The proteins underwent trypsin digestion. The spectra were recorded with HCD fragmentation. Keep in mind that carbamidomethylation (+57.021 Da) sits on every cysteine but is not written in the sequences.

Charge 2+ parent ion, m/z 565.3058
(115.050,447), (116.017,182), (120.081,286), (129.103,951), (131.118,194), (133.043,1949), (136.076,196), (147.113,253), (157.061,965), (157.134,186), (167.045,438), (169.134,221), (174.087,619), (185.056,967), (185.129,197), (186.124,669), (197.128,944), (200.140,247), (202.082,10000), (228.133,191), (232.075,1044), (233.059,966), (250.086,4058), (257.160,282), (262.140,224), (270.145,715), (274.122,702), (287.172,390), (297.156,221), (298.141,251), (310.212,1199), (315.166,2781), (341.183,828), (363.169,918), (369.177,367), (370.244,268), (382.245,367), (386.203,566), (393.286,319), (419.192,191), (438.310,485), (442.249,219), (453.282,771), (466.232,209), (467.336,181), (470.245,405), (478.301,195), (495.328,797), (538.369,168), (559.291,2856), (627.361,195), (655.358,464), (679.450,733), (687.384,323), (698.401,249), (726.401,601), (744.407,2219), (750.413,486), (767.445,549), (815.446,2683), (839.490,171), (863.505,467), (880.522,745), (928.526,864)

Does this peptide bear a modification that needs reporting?
No, none.

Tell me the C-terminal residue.
The residue is alanine (A).

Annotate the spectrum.
| m/z | ion |
|---|---|
| 133.043 | immonium C(cam) |
| 157.134 | internal-LA-28 |
| 169.134 | internal-PV-28 |
| 174.087 | a2 |
| 185.056 | b2-17 |
| 185.129 | internal-LA |
| 186.124 | internal-GK |
| 197.128 | internal-PV |
| 200.140 | internal-NL-28 |
| 202.082 | b2 |
| 228.133 | internal-NL |
| 232.075 | y2-18 |
| 250.086 | y2 |
| 257.160 | internal-AGK |
| 274.122 | internal-IC |
| 287.172 | a3 |
| 297.156 | b3-18 |
| 298.141 | b3-17 |
| 310.212 | internal-PVI |
| 315.166 | b3 |
| 363.169 | y3 |
| 369.177 | b4-17 |
| 370.244 | internal-LAGK |
| 382.245 | internal-GKPV |
| 386.203 | b4 |
| 438.310 | internal-KPVI |
| 470.245 | internal-PVIC |
| 559.291 | y5 |
| 687.384 | y6 |
| 744.407 | y7 |
| 750.413 | b8-17 |
| 767.445 | b8 |
| 815.446 | y8 |
| 863.505 | b9-17 |
| 880.522 | b9 |
| 928.526 | y9 |

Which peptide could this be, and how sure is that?
SNLAGKPVICA [99%]

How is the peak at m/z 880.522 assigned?
The ion at m/z 880.522 is b9, corresponding to the first 9 residues (SNLAGKPVI), charge 1+.

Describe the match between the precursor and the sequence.
The calculated m/z is 565.3053, so the error is +0.8 ppm.

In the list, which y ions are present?
y2, y3, y5, y6, y7, y8 and y9.

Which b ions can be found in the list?
b2, b3, b4, b8 and b9.